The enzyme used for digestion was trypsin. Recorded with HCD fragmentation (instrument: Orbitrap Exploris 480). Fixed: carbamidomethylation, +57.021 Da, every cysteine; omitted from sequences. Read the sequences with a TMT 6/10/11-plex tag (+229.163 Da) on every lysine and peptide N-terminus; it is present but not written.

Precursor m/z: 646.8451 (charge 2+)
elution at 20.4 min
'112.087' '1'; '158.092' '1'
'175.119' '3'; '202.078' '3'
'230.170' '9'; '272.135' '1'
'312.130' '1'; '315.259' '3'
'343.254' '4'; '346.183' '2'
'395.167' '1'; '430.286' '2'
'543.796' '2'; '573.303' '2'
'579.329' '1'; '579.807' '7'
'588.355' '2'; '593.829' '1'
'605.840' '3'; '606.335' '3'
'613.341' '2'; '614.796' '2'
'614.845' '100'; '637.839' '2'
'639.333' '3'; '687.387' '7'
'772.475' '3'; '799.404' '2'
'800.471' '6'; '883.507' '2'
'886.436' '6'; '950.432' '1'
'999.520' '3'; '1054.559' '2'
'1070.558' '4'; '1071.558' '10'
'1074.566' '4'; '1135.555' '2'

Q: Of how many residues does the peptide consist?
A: Residue count: 10.

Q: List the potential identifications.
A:
#1 LSGEALM(+15.99)GNR, near certain, 99%

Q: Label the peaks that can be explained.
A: {"imm R-NH3": 112.09, "y(1)-NH3": 158.09, "y(1)": 175.12, "tag ion": 230.17, "y(2)-NH3": 272.14, "a(1)": 315.26, "b(1)": 343.25, "y(3)": 346.18, "b(2)": 430.29, "y(6)-CH4SO": 613.34, "precursor-CH4SO²⁺": 614.85, "precursor-H2O²⁺": 637.84, "b(5)": 687.39, "a(6)": 772.48, "y(8)-CH4SO": 799.40, "b(6)": 800.47, "b(7)-CH4SO": 883.51, "y(9)-CH4SO": 886.44, "y(9)": 950.43}

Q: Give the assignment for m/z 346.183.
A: The ion y(3) gives the peak at m/z 346.183; it corresponds to the last 3 residues (GNR), charge 1+.